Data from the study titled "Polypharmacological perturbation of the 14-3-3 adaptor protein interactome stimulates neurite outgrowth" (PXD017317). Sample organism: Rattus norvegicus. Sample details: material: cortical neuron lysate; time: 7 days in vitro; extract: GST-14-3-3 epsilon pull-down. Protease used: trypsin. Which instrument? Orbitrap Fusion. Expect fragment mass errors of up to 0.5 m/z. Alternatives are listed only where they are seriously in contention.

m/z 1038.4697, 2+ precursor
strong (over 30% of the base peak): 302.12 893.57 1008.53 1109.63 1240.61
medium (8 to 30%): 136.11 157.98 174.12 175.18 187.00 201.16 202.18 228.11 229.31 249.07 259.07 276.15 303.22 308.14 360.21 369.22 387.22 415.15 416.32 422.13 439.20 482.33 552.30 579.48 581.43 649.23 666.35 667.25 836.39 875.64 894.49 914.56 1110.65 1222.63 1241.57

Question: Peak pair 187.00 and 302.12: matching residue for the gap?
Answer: Measured gap 115.12 versus residue mass 115.03: a match to aspartate (D).

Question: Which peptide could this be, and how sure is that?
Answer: ADDINSGYMTDGGLNLYTR
How sure: 99%

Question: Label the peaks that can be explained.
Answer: 136.11 [Y immonium] | 175.18 [y1] | 187.00 [b2] | 259.07 [y2-NH3] | 276.15 [y2] | 302.12 [b3] | 387.22 [a4] | 415.15 [b4] | 422.13 [y3-NH3] | 439.20 [y3] | 552.30 [y4] | 666.35 [y5] | 836.39 [b8 or y7] | 893.57 [y8] | 894.49 [y8 iso1] | 1008.53 [y9] | 1109.63 [y10] | 1110.65 [y10 iso1] | 1222.63 [y11-H2O] | 1240.61 [y11] | 1241.57 [y11 iso1]

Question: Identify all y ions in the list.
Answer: y1, y2, y3, y4, y5, y8, y9, y10 and y11.